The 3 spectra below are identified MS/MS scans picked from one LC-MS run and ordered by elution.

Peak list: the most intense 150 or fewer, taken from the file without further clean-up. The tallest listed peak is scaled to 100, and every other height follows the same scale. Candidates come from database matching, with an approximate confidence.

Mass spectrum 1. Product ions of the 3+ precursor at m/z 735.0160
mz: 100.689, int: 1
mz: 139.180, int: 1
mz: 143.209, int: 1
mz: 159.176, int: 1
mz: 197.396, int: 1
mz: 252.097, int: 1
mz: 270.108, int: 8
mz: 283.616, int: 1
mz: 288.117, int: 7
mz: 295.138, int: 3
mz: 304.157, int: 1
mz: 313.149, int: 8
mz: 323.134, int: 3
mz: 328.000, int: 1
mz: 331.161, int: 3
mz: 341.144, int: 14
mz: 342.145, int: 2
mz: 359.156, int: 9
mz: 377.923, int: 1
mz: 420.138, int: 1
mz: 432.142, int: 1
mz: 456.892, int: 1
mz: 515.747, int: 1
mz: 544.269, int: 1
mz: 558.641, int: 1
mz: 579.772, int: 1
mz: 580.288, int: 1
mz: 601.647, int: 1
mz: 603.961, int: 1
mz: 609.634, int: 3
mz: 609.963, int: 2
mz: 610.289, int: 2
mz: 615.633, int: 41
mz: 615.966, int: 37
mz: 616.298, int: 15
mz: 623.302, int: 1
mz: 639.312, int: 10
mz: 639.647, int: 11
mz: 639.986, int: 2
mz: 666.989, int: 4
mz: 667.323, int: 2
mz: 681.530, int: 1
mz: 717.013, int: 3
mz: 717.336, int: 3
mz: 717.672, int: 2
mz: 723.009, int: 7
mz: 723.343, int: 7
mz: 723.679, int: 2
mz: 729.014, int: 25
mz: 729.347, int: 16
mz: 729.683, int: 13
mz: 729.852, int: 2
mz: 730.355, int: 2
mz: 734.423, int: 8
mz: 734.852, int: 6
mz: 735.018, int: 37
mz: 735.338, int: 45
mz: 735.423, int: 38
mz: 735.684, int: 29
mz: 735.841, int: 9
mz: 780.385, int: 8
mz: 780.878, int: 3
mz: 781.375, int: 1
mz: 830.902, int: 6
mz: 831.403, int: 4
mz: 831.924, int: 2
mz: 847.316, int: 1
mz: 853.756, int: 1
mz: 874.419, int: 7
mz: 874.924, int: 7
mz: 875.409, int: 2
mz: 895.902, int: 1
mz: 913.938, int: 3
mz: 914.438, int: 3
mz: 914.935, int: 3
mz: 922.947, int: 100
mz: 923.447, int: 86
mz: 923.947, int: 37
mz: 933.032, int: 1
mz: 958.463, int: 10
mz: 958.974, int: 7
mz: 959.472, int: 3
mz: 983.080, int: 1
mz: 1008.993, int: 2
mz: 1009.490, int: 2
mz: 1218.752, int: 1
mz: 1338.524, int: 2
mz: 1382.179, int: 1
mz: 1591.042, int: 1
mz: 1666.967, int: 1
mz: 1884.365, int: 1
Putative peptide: EGTAPSTTNSVAGHSNSSVFPR
How sure: 90%
Molecular formula: C91H143N29O35
Peak identities:
270.11 b3-H2O
288.12 b3
331.16 a4
341.14 b4-H2O
342.15 b4-H2O 13C
359.16 b4
515.75 y9++
544.27 y10++
639.31 y19+++
639.65 y19+++ 13C
639.99 y19+++ 13C2
729.01 parent-H2O+++
729.35 parent-H2O+++ 13C
729.68 parent-H2O+++ 13C2
735.02 parent+++
780.39 y15++
830.90 y16++
831.40 y16++ 13C
874.42 y17++
874.92 y17++ 13C
913.94 y18-H2O++
914.44 y18-H2O++ 13C
914.94 y18-H2O++ 13C2
922.95 y18++
923.45 y18++ 13C
923.95 y18++ 13C2
958.46 y19++
1008.99 y20++
1009.49 y20++ 13C

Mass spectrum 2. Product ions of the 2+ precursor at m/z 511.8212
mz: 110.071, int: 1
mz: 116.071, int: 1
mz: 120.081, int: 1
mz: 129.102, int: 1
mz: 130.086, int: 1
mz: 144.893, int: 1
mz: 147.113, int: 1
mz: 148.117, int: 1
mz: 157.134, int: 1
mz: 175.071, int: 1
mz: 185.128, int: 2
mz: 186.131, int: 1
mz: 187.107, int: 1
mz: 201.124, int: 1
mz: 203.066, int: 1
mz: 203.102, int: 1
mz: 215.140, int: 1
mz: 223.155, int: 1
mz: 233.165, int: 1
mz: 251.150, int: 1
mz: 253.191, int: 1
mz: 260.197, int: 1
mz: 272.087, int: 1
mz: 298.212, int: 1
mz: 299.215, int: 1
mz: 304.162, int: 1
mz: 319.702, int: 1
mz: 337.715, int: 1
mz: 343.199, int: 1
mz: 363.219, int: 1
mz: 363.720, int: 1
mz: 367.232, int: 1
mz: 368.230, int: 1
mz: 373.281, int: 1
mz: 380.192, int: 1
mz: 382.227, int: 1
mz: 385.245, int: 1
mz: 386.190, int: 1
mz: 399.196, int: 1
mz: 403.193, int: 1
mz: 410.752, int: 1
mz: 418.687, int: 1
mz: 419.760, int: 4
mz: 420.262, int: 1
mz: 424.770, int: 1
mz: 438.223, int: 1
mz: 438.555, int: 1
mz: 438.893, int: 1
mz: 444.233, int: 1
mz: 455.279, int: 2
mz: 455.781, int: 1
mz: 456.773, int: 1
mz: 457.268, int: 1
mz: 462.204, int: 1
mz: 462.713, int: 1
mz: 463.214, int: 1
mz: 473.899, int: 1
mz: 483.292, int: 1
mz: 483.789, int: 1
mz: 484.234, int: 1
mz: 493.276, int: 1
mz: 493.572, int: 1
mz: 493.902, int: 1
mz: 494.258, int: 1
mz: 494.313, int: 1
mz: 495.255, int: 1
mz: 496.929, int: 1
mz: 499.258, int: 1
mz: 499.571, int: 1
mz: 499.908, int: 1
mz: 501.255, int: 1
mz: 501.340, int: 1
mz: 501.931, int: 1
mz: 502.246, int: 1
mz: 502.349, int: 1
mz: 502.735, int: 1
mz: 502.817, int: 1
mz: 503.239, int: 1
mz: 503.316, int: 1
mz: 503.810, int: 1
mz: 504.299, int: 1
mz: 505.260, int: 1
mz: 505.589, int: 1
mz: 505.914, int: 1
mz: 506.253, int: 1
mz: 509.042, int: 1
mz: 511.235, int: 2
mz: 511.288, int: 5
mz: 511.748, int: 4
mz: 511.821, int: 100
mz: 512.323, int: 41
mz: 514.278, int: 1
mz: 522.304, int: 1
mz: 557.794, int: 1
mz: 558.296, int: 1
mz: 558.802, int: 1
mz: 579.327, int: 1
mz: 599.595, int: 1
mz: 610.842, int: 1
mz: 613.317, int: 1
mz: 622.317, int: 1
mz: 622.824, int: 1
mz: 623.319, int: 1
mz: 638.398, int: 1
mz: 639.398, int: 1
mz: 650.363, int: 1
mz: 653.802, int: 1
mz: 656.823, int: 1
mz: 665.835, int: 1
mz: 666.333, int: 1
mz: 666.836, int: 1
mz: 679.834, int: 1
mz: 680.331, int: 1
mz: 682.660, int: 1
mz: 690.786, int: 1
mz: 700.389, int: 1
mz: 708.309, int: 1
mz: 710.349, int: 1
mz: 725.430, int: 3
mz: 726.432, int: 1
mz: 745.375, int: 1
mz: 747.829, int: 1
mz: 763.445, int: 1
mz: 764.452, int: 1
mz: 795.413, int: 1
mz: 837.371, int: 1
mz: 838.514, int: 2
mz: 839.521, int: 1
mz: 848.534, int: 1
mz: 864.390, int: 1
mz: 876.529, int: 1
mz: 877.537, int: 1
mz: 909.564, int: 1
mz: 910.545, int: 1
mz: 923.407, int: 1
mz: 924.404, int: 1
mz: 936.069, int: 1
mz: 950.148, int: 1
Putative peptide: LAISHQLIK
How sure: 99%
Molecular formula: C47H83N13O12
Peak identities:
110.07 imm H
129.10 y1-H2O
130.09 y1-NH3
147.11 y1
148.12 y1 13C
157.13 a2
185.13 b2
186.13 b2 13C
201.12 internal IS
260.20 y2
298.21 b3
299.22 b3 13C
319.70 y5++
363.22 y6++
363.72 y6++ 13C
367.23 b4-H2O
373.28 y3
382.23 b7++
385.25 b4
410.75 y7-H2O++
419.76 y7++
420.26 y7++ 13C
455.28 y8++
455.78 y8++ 13C
501.34 y4
502.35 y4 13C
502.82 parent-H2O++
503.32 parent-H2O++ 13C
511.82 parent++
512.32 parent++ 13C
522.30 b5
638.40 y5
639.40 y5 13C
650.36 b6
725.43 y6
726.43 y6 13C
763.45 b7
764.45 b7 13C
838.51 y7
839.52 y7 13C
848.53 a8
876.53 b8
877.54 b8 13C

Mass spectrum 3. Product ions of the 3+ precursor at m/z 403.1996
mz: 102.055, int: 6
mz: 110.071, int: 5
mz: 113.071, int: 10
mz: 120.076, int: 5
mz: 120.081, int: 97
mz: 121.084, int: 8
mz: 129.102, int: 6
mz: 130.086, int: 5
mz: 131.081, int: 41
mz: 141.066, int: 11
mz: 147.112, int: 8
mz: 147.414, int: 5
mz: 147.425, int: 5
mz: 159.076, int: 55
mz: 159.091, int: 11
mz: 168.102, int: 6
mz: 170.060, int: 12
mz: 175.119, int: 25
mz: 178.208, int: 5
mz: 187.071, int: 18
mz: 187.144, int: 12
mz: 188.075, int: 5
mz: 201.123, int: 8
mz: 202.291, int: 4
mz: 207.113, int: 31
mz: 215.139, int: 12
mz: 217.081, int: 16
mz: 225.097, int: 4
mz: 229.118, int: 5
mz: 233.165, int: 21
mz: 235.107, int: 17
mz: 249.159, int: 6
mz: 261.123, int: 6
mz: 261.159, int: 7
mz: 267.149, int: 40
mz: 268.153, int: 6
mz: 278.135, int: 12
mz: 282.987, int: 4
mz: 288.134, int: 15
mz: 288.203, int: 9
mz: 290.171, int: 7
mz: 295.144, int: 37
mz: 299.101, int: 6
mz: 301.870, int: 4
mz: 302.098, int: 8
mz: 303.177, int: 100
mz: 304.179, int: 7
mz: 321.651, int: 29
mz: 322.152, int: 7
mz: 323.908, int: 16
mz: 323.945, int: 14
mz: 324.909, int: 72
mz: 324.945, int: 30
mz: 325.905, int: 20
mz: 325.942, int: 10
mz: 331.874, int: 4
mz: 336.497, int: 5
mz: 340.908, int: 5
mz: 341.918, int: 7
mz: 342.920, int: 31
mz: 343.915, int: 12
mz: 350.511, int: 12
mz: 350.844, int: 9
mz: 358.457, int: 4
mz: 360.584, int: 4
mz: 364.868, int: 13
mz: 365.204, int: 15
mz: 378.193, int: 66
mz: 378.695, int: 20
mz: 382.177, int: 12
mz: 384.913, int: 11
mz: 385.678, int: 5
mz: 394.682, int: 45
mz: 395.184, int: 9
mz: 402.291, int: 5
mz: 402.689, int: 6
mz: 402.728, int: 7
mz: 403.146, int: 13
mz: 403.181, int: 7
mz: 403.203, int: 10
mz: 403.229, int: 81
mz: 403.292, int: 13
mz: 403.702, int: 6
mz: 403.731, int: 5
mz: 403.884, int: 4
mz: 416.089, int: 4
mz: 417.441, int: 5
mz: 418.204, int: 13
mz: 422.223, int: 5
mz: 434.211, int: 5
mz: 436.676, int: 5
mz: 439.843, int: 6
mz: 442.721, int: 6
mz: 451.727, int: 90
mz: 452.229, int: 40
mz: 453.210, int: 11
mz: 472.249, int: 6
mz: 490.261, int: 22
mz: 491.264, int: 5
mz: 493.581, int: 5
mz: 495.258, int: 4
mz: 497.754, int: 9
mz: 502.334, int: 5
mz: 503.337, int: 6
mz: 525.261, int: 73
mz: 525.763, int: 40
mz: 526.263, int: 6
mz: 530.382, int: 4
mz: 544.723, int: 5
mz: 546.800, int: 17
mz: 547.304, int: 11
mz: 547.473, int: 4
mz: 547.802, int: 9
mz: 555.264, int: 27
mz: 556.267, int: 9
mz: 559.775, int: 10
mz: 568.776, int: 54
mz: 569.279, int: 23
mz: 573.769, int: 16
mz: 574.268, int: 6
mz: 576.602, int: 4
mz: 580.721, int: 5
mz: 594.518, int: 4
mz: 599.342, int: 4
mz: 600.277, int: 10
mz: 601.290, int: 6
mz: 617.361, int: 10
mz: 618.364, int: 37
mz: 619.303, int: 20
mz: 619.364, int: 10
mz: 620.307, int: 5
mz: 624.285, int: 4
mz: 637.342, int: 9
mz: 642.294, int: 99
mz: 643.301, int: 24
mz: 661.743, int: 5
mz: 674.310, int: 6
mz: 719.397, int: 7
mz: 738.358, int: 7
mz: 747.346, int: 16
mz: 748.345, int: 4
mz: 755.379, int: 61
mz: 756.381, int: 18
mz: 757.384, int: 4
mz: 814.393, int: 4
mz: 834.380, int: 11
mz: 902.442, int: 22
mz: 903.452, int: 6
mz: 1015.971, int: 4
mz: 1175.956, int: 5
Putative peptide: ASFFLSHDQR
How sure: 99%
Molecular formula: C54H78N16O16
Peak identities:
110.07 imm H
120.08 imm F
121.08 imm F 13C
131.08 a2
141.07 b2-H2O
159.08 b2
175.12 y1
201.12 internal LS
207.11 internal SF-CO
225.10 internal SH
233.17 internal FL-CO
235.11 internal SF
261.16 internal FL
267.15 internal FF-CO
268.15 internal FF-CO 13C
278.14 y4++
288.13 b3-H2O
295.14 internal FF
303.18 y2
304.18 y2 13C
321.65 y5++
322.15 y5++ 13C
350.51 y8+++
350.84 y8+++ 13C
378.19 y6++
378.70 y6++ 13C
382.18 internal SFF
403.20 parent+++
418.20 y3
442.72 y7-H2O++
451.73 y7++
452.23 y7++ 13C
453.21 b4
495.26 internal SFFL
525.26 y8++
525.76 y8++ 13C
526.26 y8++ 13C2
555.26 y4
556.27 y4 13C
559.78 y9-H2O++
568.78 y9++
569.28 y9++ 13C
624.29 y5-H2O
642.29 y5
643.30 y5 13C
738.36 y6-NH3
755.38 y6
756.38 y6 13C
757.38 y6 13C2
902.44 y7
903.45 y7 13C

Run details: The sample: run type: standard. Which fragmentation method? HCD. No biological sample was used; the peptides were synthesised.